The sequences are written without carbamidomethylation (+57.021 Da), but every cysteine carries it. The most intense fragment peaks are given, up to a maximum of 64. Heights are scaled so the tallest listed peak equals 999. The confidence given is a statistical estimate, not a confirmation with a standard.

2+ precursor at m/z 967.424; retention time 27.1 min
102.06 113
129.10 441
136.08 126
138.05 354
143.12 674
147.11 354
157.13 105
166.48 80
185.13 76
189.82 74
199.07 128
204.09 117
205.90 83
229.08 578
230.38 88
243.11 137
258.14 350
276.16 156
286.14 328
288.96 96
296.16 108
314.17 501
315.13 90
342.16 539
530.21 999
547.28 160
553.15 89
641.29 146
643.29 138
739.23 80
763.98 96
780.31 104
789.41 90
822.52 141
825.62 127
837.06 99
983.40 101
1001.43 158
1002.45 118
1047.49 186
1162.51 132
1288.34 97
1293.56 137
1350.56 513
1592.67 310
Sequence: [Acetyl]-DAINQGMDEELERDEK - high
Modified residues: acetylation on the N-terminus
Calculated monoisotopic mass: 1932.8371 Da
Intensity explained: 52%
Protein: Pyruvate dehydrogenase E1 component subunit beta, mitochondrial (PDHB, P11177)
Location: 37-52
Neutral mass: 1932.833 Da
Order not shown by the fragments: D1-A2, N4-Q5, L11-E12, R13-D14
Assignments: 102.06 is E immonium; 129.10 is y1-H2O; 147.11 is y1; 157.13 is internal-AI-CO; 185.13 is internal-AI; 229.08 is b2; 243.11 is internal-NQ; 258.14 is y2-H2O; 276.16 is y2; 314.17 is a3; 342.16 is b3; 547.28 is y4; 641.29 is b6; 789.41 is y6; 1047.49 is y8; 1162.51 is y9; 1293.56 is y10; 1350.56 is y11; 1592.67 is y13

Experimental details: The biological material was derived from Homo sapiens. Conditions of this sample: run type: fraction series; material: post-mortem brain tissue; clinical group: dementia; fraction: ERLIC fraction 19. Enzyme used for proteolysis: trypsin. Fragmentation used: HCD.